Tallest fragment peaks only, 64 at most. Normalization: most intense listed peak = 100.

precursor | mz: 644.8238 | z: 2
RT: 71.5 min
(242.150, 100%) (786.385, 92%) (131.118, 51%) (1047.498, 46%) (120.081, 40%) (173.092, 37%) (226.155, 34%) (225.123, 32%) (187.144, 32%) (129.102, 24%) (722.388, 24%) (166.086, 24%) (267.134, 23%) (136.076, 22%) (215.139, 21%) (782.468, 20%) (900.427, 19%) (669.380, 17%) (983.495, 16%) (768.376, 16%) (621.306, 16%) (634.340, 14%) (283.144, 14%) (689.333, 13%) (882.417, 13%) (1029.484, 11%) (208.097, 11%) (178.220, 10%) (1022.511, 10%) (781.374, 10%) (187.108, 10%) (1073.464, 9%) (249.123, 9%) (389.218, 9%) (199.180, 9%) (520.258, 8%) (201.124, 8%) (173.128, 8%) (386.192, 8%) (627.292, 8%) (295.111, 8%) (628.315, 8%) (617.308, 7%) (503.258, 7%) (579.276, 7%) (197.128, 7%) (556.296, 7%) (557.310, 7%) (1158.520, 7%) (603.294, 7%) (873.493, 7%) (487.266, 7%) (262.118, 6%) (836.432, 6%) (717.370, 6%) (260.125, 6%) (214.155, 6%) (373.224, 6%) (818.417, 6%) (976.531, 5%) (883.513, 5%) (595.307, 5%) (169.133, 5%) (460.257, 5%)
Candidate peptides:
  LQFNPKFM[+15.9949]TF: 0.99
PTMs: oxidation on M8
Elemental formula: C62H89N13O15S
Mass error: +0.7 ppm
Intensity explained: 58%
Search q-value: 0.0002
Source protein: WD repeat-containing protein 82 (WDR82, Q6UXN9)
Position in protein: 288-297
Precursor neutral mass: 1287.633 Da
Identified fragments: 242.15 -> b2+, 786.39 -> y6+, 1047.50 -> y8+, 120.08 -> immonium F, 226.16 -> int(PK), 225.12 -> b2-NH3+, 722.39 -> y6-CH4SO+, 166.09 -> y1+, 267.13 -> y2+, 900.43 -> y7+, 983.50 -> y8-CH4SO+, 768.38 -> y6-H2O+, 621.31 -> int(PKFM[+15.9949]T), 689.33 -> y5+, 882.42 -> y7-H2O+, 1029.48 -> y8-H2O+, 1022.51 -> b8+, 249.12 -> y2-H2O+, 389.22 -> b3+, 520.26 -> int(PKFM[+15.9949]), 295.11 -> int(FM[+15.9949]), 503.26 -> b4+, 579.28 -> y9-H2O++, 1158.52 -> y9-NH3+, 487.27 -> int(FNPK), 262.12 -> int(FN), 836.43 -> y7-CH4SO+, 214.16 -> a2+, 373.22 -> int(PKF)

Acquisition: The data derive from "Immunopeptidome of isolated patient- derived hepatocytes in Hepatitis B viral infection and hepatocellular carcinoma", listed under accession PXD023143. The sample originates from Homo sapiens. Digestion protocol: none (no protease). Spectra from Orbitrap Fusion Lumos, fragmentation method HCD.